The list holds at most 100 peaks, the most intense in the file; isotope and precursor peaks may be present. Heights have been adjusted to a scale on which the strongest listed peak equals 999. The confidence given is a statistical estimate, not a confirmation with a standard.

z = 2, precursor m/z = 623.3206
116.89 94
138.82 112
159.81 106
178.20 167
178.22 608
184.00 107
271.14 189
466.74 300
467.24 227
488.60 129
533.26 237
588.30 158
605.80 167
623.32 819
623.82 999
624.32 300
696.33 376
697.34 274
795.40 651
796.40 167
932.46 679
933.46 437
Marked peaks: 623.82 parent^2+ 13C, 623.32 parent^2+, 932.46 y8, 795.40 y7, 933.46 y8 13C, 696.33 y6, 466.74 y8^2+, 624.32 parent^2+ 13C2, 697.34 y6 13C, 533.26 y5, 796.40 y7 13C
Shortlist:
#1 AK[GG]HVYSEAAR, 0.90
Mods: a diglycine remnant of ubiquitin on K2; Calculated mass: 1244.6262 Da; Mass error: +0.4 ppm; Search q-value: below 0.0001; Protein match: N-acetylgalactosamine kinase (GALK2, Q01415); Observed mass: 1244.627 Da; Residues whose order the peaks leave open: A1-K2, S6-R10

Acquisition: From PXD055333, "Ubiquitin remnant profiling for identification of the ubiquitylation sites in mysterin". The sample is from Homo sapiens. Experimental condition: strain: HEK293T; material: cells; genotype: mysterin wild type overexpression; extract: K-ε-GG ubiquitin remnant peptide enrichment. Protein cleavage by trypsin. These are HCD spectra acquired on Orbitrap Fusion Lumos.